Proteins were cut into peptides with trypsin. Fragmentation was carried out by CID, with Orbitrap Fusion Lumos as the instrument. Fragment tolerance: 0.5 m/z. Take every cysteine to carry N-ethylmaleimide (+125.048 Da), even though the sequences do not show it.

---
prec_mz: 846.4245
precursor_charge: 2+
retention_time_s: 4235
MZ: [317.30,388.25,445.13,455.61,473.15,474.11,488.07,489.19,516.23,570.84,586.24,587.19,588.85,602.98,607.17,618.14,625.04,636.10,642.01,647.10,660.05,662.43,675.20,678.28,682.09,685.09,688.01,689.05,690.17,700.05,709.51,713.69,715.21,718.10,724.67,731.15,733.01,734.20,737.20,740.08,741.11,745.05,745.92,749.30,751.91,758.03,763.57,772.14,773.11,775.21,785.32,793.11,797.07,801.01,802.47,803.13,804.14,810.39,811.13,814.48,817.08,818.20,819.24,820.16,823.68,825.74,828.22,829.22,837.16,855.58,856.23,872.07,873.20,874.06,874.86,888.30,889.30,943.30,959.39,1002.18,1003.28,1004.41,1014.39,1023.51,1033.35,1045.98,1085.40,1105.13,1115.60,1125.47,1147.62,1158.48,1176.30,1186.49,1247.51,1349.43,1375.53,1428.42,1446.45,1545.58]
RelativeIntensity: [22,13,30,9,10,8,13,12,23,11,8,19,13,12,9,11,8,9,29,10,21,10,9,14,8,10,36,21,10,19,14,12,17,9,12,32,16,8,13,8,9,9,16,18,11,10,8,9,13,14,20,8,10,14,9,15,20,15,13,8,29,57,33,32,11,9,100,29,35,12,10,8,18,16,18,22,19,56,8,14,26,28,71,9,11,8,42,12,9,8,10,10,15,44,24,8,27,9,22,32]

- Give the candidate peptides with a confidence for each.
  SLAAYTAACQAAGAAVK [99%]

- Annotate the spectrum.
  * 388.25 = y4
* 445.13 = y5
* 488.07 = b5-H2O
* 516.23 = y6
* 587.19 = y7
* 607.17 = b6
* 675.20 = y13^2
* 678.28 = b7
* 715.21 = y8
* 749.30 = b8
* 837.16 = parent-H2O^2
* 943.30 = y9
* 959.39 = b9-H2O
* 1014.39 = y10
* 1085.40 = y11
* 1158.48 = b11-H2O
* 1186.49 = y12
* 1247.51 = b12
* 1349.43 = y13
* 1375.53 = b14
* 1545.58 = b16

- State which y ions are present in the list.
  y4, y5, y6, y7, y8, y9, y10, y11, y12 and y13.